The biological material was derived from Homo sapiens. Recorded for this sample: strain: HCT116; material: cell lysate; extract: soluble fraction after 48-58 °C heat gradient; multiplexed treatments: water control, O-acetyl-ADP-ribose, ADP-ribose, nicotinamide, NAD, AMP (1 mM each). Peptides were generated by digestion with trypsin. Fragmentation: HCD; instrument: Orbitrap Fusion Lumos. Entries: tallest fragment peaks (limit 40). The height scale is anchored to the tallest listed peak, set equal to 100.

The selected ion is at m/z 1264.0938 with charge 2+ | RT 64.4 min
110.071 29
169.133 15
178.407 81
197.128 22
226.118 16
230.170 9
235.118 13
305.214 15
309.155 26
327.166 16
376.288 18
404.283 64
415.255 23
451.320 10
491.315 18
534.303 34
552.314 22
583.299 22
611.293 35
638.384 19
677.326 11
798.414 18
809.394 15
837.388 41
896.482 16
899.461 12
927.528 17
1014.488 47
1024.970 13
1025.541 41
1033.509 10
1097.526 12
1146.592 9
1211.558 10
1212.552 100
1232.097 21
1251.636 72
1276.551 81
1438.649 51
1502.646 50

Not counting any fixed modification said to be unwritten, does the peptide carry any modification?
Yes. Present: a TMTpro tag on the N-terminus, carbamidomethylation on C4 and oxidation on M7.

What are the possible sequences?
1. [TMTpro]-VSFC[Carbamidomethyl]TDM[Oxidation]DPEPQTFHPVLS - secure, 99%

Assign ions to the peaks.
imm(H) (110.071) | internal PV-CO (169.133) | internal PV (197.128) | internal PQ (226.118) | internal HP (235.118) | tag ion (305.214) | internal PQT-H2O (309.155) | internal PQT (327.166) | a1 (376.288) | b1 (404.283) | y4 (415.255) | b2 (491.315) | y5-H2O (534.303) | y5 (552.314) | internal PQTFH (611.293) | b3 (638.384) | b4 (798.414) | b5 (899.461) | b6 (1014.488) | y9 (1025.541) | b7-CH4SO (1097.526) | b8-CH4SO (1212.552) | parent-CH4SO++ (1232.097) | y11 (1251.636) | b8 (1276.551) | b10-CH4SO (1438.649) | b10 (1502.646)

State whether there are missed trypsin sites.
No site was missed.

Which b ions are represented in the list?
b1, b2, b3, b4, b5, b6, b8 and b10.

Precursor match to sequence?
The computed m/z is 1264.0939; the error is therefore 0.0 ppm.

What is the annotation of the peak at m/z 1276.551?
m/z 1276.551, ion b8, the first 8 residues (VSFCTDMD), charge 1+.